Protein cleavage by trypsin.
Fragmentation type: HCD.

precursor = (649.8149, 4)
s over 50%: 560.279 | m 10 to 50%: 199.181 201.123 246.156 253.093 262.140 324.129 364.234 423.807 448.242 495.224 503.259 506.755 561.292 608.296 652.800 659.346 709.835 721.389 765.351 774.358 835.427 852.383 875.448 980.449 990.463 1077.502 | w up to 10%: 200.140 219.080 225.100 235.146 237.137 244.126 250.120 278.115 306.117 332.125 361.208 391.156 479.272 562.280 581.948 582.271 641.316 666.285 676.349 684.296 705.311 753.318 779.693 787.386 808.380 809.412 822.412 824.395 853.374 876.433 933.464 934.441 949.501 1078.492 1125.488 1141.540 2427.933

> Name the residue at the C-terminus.
The residue is lysine (K).

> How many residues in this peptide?
The peptide is 22 residues long.

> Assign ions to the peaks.
* 262.140 = y2+
* 361.208 = y3+
* 448.242 = y4+
* 676.349 = y6+
* 875.448 = y8+
* 506.755 = y9++
* 1141.540 = y10+
* 652.800 = y11++
* 709.835 = y12++
* 824.395 = y14++
* 364.234 = b3+
* 608.296 = b5+
* 721.389 = b6+
* 835.427 = b7+
* 244.126 = y2-H2O+
* 787.386 = y7-NH3+
* 562.280 = y10-H2O++
* 765.351 = y13-NH3++
* 852.383 = b14-H2O++
* 199.181 = a2+

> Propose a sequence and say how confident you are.
  IIHDELNNTQNYEHAQDISVDK (99%)

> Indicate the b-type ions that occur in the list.
b3, b5, b6 and b7.

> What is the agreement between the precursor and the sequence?
The theoretical value, m/z 649.8123, yields a relative error of +4.0 ppm.